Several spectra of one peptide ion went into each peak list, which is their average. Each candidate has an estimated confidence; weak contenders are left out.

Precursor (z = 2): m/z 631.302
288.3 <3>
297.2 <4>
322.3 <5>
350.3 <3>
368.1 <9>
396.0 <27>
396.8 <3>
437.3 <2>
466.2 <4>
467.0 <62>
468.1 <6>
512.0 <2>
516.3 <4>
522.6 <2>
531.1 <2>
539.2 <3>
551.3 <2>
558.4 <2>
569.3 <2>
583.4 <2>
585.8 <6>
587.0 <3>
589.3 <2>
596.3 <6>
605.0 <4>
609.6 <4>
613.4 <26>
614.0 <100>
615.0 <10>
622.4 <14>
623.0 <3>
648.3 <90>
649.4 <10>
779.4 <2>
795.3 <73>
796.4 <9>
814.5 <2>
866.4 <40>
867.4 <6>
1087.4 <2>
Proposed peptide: Q(pyro)QGVAFPNDFR
Conf.: 0.99
Close rivals: n/a
Modified residues: cyclisation to pyroglutamate on Q1; Bond coverage: 8 of 10; Source protein: Lysine--tRNA ligase, heat inducible (lysU, P0A8N5); Residues: 31-41; Species: Escherichia coli
Interpreted peaks:
b(3): 297.2
y(2): 322.3
a(4): 368.1
b(4): 396.0
y(3): 437.3
b(5): 467.0
b(5) isotope: 468.1
y(4): 551.3
b(6)-18: 596.3
b(6): 614.0
b(6) isotope: 615.0
parent-18^2: 622.4
y(5): 648.3
y(5) isotope: 649.4
y(6): 795.3
y(6) isotope: 796.4
y(7): 866.4
y(7) isotope: 867.4
b(10): 1087.4

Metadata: Species of origin: Escherichia coli. The fragments were produced by CID. The fragment scans are low resolution (about ±0.5 m/z).